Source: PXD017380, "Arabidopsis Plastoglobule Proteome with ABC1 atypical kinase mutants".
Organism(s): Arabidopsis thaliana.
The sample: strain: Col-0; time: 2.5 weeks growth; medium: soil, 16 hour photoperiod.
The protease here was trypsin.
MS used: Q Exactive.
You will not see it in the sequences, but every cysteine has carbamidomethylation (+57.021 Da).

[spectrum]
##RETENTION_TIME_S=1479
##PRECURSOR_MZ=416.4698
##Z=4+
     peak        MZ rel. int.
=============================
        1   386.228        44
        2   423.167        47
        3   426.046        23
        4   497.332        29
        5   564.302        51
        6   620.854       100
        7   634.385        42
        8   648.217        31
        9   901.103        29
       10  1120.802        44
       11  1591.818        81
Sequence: CYVLNELHHRPPK (90%)
Modified residues: only the fixed ones
Calculated mass: 1661.8460 Da
Precursor mass error: +2.4 ppm
What each peak is:
  386.228 y6++
  423.167 b3+
  497.332 y4+
  564.302 y9++
  620.854 y10++
  634.385 y5+